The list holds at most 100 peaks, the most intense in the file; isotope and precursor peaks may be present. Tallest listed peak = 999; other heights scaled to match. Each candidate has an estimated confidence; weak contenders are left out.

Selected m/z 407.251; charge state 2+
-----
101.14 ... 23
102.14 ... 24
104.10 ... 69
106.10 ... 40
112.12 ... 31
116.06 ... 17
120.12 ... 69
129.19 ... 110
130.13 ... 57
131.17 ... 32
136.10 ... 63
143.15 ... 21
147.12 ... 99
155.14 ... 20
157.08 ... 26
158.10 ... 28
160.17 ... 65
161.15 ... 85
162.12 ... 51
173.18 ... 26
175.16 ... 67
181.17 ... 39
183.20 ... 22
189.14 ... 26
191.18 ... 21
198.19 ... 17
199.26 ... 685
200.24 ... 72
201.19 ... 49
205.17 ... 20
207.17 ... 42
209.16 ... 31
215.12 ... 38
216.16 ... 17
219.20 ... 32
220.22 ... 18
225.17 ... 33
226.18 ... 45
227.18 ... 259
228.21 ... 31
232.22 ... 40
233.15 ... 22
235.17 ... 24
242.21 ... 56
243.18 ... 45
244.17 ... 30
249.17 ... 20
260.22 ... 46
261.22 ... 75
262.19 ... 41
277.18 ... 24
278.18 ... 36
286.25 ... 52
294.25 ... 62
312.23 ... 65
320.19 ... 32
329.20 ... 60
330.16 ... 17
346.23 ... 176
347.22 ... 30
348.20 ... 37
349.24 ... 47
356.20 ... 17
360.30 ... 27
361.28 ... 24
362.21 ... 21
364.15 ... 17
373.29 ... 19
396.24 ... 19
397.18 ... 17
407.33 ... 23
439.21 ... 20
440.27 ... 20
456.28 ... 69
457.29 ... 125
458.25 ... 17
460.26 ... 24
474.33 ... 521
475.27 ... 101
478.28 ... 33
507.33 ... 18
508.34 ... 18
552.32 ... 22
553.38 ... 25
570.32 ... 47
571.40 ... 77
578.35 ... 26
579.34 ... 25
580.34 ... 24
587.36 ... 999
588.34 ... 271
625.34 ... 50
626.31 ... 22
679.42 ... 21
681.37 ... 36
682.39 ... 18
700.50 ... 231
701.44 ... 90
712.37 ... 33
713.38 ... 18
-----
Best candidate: LLIQNGR (prob. 99%)
Mods: none
Intensity explained: 56%
Bond coverage: 6 of 6
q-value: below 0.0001
Protein's organism: Nitrosopumilus maritimus
Measured neutral mass: 812.487 Da
Stretches of unproven order: none
Matched peaks:
| m/z | ion |
|---|---|
| 587.36 | y5 |
| 199.26 | a2 |
| 474.33 | y4 |
| 588.34 | y5 isotope |
| 227.18 | b2 |
| 700.50 | y6 |
| 346.23 | y3 |
| 457.29 | y4-17 |
| 475.27 | y4 isotope |
| 701.44 | y6 isotope |
| 175.16 | y1 |
| 329.20 | y3-17 |
| 570.32 | y5-17 |
| 232.22 | y2 |
| 215.12 | y2-17 |
| 209.16 | b2-18 |
| 158.10 | y1-17 |
| 458.25 | y4-17 isotope |

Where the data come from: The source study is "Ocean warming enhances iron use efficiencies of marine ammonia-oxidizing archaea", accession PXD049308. This one is from Nitrosopumilus maritimus SCM1. Sample conditions: strain: SCM1; material: whole cells; medium: trace metal clean medium with 1 mM ammonia. Digestion enzyme: trypsin. Spectra from Orbitrap Fusion. Fragment masses are of low resolution, good to about 0.5 m/z.